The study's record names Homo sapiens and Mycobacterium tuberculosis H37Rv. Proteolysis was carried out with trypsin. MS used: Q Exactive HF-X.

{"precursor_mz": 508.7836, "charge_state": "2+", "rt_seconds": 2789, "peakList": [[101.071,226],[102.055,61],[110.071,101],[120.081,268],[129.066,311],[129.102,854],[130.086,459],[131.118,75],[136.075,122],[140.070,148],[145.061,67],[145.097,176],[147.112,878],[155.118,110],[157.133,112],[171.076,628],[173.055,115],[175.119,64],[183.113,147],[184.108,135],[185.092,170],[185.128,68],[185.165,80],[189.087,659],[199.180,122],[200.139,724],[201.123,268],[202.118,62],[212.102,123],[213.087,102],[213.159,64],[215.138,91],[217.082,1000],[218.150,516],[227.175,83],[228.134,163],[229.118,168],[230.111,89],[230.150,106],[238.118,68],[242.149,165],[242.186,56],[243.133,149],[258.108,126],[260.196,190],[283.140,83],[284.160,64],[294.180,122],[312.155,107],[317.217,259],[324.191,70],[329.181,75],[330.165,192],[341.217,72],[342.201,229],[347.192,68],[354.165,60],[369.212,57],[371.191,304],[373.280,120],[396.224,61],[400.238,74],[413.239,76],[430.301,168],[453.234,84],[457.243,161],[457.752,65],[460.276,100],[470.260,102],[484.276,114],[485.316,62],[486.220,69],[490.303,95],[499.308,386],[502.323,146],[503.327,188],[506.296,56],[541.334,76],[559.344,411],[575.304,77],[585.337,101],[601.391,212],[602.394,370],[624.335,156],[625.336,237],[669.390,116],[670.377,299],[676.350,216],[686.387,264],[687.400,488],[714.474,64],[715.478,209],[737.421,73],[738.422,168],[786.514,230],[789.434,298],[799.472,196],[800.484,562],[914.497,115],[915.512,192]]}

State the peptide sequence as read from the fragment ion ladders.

The precursor sits at m/z 508.7836 with charge 2+, so the neutral mass is 1015.553 Da.

y series read C-terminus first; origin at water plus a proton (19.018):
y1 147.112: +128.094 = K
y2 218.150: +71.038 = A
y3 317.217: +99.067 = V
y4 430.301: +113.084 = L/I
y5 559.344: +129.043 = E
y6 687.400: +128.056 = Q
y7 800.484: +113.084 = L/I
y8 915.512: +115.028 = D
From the last y ion to the intact peptide (MH+): 101.05 = T

Starting from a proton (1.007), the b series reads from the N-terminus:
b2 217.082: +216.075 = a gap, perhaps D + T, or E + S
b3 330.165: +113.083 = L/I

Peptide matched to the spectrum: TDLQELVAK, computed mass 1015.555 Da. Caveat: nothing in these steps tells L from I.

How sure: firm, 99%
Explained peaks: 101.07: immonium Q, 102.06: immonium E, 129.10: y1-H2O, 130.09: y1-NH3, 147.11: y1, 189.09: a2, 200.14: y2-H2O, 201.12: y2-NH3, 217.08: b2, 218.15: y2, 312.16: b3-H2O, 317.22: y3, 324.19: internal ELV-H2O, 330.17: b3, 342.20: internal ELV, 371.19: internal LQE, 413.24: internal ELVA, 430.30: y4, 470.26: internal QELV, 484.28: internal LQEL, 486.22: internal DLQE, 541.33: y5-H2O, 559.34: y5, 669.39: y6-H2O, 670.38: y6-NH3, 687.40: y6, 800.48: y7, 915.51: y8